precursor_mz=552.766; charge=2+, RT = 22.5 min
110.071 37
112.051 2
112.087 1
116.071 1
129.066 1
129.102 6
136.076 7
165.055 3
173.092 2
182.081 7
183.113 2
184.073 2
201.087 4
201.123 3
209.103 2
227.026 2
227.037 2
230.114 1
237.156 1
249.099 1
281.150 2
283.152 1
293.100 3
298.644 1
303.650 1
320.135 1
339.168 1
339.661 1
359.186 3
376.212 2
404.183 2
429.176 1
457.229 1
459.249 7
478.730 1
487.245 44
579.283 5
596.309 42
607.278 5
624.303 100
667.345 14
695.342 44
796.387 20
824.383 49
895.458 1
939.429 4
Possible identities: {"RAMQHAEVY": "very high"}
Mods: none
Chemical formula: C47H73N15O14S
Theoretical neutral mass: 1103.5182 Da
Explained intensity: 89%
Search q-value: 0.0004
Protein: Protein PBDC1 (PBDC1, Q9BVG4)
Organism: Homo sapiens
Order not shown by the fragments: R1-M3
Matched peaks: 110.071: imm(H), 112.087: imm(R-17), 136.076: imm(Y), 173.092: internal-AE-28, 182.081: y1, 201.087: internal-AE, 209.103: internal-HA, 281.150: y2, 303.650: b5-18(2+), 339.168: b6-18(2+), 339.661: b6-17(2+), 359.186: b3, 404.183: b7-17(2+), 459.249: a4, 487.245: b4, 596.309: a5, 607.278: b5-17, 624.303: b5, 667.345: a6, 695.342: b6, 796.387: a7, 824.383: b7

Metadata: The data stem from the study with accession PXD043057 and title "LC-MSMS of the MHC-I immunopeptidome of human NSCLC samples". The sample was obtained from Homo sapiens. Protease treatment was omitted before the peptides were measured. Measurements were performed with orbitrap as the instrument.